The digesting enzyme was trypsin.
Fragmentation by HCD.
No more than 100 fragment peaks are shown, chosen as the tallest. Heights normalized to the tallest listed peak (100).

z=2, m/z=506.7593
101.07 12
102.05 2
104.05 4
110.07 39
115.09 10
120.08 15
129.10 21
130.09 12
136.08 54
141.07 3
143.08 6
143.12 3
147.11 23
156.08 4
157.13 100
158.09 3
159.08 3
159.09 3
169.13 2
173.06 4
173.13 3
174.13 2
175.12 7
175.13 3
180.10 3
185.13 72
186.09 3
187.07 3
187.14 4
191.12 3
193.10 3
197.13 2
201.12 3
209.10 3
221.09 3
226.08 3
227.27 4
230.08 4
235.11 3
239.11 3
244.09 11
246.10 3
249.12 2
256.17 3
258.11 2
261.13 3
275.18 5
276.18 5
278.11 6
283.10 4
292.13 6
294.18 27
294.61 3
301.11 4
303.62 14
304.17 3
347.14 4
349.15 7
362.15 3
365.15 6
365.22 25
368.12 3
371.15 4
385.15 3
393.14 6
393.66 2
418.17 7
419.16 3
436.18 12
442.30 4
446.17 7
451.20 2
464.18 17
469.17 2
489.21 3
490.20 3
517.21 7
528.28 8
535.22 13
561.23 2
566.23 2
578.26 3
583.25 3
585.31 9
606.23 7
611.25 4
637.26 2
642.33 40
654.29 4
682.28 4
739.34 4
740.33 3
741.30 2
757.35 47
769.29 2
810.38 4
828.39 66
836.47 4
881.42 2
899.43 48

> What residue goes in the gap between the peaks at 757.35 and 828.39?
The match is alanine (A): gap 71.04, residue mass 71.04.

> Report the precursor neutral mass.
1011.504 Da, calculated as (m/z − 1.00728) × 2.

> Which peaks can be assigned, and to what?
147.11 is y1, 294.18 is y2, 365.22 is y3, 528.28 is y4, 585.31 is y5, 642.33 is y6, 757.35 is y7, 828.39 is y8, 899.43 is y9, 185.13 is b2, 256.17 is b3, 129.10 is y1-H2O, 130.09 is y1-NH3, 739.34 is y7-H2O, 740.33 is y7-NH3, 810.38 is y8-H2O, 881.42 is y9-H2O, 157.13 is a2, 115.09 is internal AA-CO, 143.08 is internal AA, 159.08 is internal AD-CO, 173.06 is internal DG, 187.07 is internal AD, 193.10 is internal GY-CO, 221.09 is internal GY, 230.08 is internal DGG, 235.11 is internal YA, 244.09 is internal ADG, 258.11 is internal AAD, 278.11 is internal GGY, 292.13 is internal GYA, 301.11 is internal ADGG, 349.15 is internal GGYA, 393.14 is internal DGGY, 120.08 is imm F, 136.08 is imm Y

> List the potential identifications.
IAADGGYAFK
How sure: 0.99

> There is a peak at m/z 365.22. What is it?
Assignment for m/z 365.22: y3, i.e. the last 3 residues (AFK), charge 1+.

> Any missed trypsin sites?
No.

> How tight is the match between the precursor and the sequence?
Calculated m/z 506.7585 implies an error of +1.5 ppm.

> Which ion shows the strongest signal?
The ion a2 accounts for m/z 157.13: the first 2 residues (IA), charge 1+, minus CO.